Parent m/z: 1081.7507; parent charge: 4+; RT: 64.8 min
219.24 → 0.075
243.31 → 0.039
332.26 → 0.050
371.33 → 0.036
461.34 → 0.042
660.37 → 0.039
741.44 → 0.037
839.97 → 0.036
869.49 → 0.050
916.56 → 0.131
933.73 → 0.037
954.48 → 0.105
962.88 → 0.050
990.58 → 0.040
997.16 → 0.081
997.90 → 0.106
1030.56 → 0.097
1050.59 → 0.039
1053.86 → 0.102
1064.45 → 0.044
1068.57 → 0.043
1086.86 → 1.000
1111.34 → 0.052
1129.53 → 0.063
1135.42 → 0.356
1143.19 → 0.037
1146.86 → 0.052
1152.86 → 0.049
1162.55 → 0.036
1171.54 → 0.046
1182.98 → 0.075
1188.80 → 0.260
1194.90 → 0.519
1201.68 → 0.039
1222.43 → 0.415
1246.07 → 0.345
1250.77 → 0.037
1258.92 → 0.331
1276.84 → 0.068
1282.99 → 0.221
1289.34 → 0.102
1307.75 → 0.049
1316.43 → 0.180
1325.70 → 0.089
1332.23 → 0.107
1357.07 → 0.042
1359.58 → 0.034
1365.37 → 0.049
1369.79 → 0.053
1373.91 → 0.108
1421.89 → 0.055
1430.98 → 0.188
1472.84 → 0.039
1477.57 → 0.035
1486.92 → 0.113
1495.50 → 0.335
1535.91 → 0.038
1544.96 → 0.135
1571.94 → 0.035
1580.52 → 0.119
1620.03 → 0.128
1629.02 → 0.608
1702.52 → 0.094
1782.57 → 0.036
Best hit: SMLEQATC[+57.0215]FPAVENDDKPANLSPTLREFMDNEQLC[+57.0215]PR (prob. 0.99)
Formula: C182H287N51O63S4 | Share of listed intensity explained: 66% | Backbone bonds with an ion: 17 of 36 | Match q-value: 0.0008 | Precursor neutral mass: 4322.974 Da
Ion assignments:
1629.02	y28^2
1194.90	y20^2
1222.43	y31^3
1135.42	y29^3
1246.07	y32^3
1495.50	y25^2
1258.92	y21^2 or b23^2
1188.80	y30^3
1282.99	y33-18^3 or y33-17^3
1430.98	y24^2
1316.43	y22^2
1544.96	y26^2
916.56	y7
1620.03	y28-18^2
1580.52	y27^2
1373.91	y23^2
954.48	y24^3
1053.86	y17^2 or y27^3
1030.56	y26^3
1702.52	y29^2
1325.70	y34-18^3
997.16	y16^2 or y25^3
219.24	b2
332.26	b3
1068.57	b9
461.34	b4
660.37	b6
1535.91	y26-18^2
1162.55	y9
1782.57	y30^2

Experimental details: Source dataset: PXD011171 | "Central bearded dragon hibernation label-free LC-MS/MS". Species sampled: Pogona vitticeps. Digestion was done with trypsin. Instrument of acquisition: Orbitrap Fusion Lumos. Fragment masses are of low resolution, good to about 0.5 m/z.